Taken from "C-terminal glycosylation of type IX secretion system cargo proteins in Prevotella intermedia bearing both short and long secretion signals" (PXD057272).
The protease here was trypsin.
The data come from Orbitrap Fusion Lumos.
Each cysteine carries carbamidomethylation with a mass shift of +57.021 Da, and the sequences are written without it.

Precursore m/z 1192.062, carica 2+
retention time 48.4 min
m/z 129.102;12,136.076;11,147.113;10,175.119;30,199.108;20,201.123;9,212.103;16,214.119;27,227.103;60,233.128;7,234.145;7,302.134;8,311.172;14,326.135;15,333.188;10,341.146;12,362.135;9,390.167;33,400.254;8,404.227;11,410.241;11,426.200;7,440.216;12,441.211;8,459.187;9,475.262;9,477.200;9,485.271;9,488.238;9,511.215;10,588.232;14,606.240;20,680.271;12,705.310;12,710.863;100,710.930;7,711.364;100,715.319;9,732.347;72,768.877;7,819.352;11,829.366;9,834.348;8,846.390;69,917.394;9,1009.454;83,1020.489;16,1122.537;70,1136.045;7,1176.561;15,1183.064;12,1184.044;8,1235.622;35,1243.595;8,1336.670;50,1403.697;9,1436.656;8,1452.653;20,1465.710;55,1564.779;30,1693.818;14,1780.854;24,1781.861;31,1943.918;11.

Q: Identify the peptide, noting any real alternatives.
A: VNPEYSEVETLLYNPCAAGTR
Match confidence: 99%

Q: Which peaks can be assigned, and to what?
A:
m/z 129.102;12 ?,136.076;11 imm. Y,147.113;10 ?,175.119;30 y1,199.108;20 PE-CO internal,201.123;9 ?,212.103;16 NP internal,214.119;27 b2,227.103;60 PE internal,233.128;7 ?,234.145;7 ?,302.134;8 ?,311.172;14 b3,326.135;15 ?,333.188;10 y3,341.146;12 NPE internal,362.135;9 ?,390.167;33 PEY internal,400.254;8 ?,404.227;11 y4,410.241;11 ?,426.200;7 ?,440.216;12 b4,441.211;8 ?,459.187;9 ?,475.262;9 y5,477.200;9 PEYS internal,485.271;9 ?,488.238;9 ?,511.215;10 ?,588.232;14 ?,606.240;20 PEYSE internal,680.271;12 ?,705.310;12 PEYSEV internal,710.863;100 ?,710.930;7 ?,711.364;100 ?,715.319;9 y7-NH3,732.347;72 y7,768.877;7 ?,819.352;11 b7,829.366;9 y8-NH3,834.348;8 ?,846.390;69 y8,917.394;9 ?,1009.454;83 y9,1020.489;16 ?,1122.537;70 y10,1136.045;7 ?,1176.561;15 ?,1183.064;12 p-H2O^2+,1184.044;8 ?,1235.622;35 y11,1243.595;8 b11-H2O,1336.670;50 y12,1403.697;9 ?,1436.656;8 ?,1452.653;20 ?,1465.710;55 y13,1564.779;30 y14,1693.818;14 y15,1780.854;24 y16,1781.861;31 y16 isotope,1943.918;11 y17.

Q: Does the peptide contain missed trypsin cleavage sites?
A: The peptide contains none.

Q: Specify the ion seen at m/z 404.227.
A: Ion: y4. m/z: 404.227. Corresponds to the last 4 residues (AGTR), charge 1+.

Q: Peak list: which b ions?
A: b2, b3, b4 and b7.